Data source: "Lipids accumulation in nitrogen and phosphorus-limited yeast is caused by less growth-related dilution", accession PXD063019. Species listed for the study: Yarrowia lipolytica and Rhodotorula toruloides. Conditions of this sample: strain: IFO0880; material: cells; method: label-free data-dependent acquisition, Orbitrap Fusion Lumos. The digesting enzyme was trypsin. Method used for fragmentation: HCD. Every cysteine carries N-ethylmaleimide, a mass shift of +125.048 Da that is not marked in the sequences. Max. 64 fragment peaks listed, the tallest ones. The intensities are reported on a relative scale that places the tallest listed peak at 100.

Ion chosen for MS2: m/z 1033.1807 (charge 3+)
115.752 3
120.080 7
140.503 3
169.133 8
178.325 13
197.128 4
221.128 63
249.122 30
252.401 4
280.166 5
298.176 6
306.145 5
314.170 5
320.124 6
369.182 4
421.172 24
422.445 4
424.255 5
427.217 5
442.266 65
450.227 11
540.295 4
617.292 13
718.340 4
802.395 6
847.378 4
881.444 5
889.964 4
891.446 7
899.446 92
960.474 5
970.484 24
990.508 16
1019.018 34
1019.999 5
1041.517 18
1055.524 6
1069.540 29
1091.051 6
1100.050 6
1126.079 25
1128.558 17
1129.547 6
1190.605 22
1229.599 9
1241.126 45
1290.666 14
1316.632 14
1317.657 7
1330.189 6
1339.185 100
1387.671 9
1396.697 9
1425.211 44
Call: TFGDPVTELTGPREPLASTSAAPSGSEPPTK, probability 99%
Modified residues: none | Theoretical neutral mass: 3096.5251 Da | Mass error: -1.6 ppm | Bond coverage: 19 of 30 | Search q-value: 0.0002 | Order not fixed by the main ion series: T1-F2, P12-L16, S24-E27, P28-K31
Fragment annotation:
120.080,Imm-F
169.133,PV-CO internal
197.128,PV internal
221.128,a2
249.122,b2
280.166,PVT-H2O internal
298.176,PVT internal
306.145,b3
320.124,FGD internal
421.172,b4
424.255,y4-H2O
427.217,PVTE internal
442.266,y4
450.227,y9^2
617.292,b6
718.340,b7
802.395,y8
847.378,b8
881.444,y9-H2O
899.446,y9
960.474,b9
970.484,y10
990.508,y20^2
1019.018,y21^2
1019.999,b20-H2O^2
1041.517,y11
1055.524,b21-H2O^2
1069.540,y22^2
1091.051,b22-H2O^2
1100.050,b22^2
1126.079,y23^2
1128.558,y12
1190.605,y24^2
1229.599,y13
1241.126,y25^2
1290.666,y26^2
1316.632,y14
1330.189,y27-H2O^2
1339.185,y27^2
1387.671,y15
1396.697,y28^2
1425.211,y29^2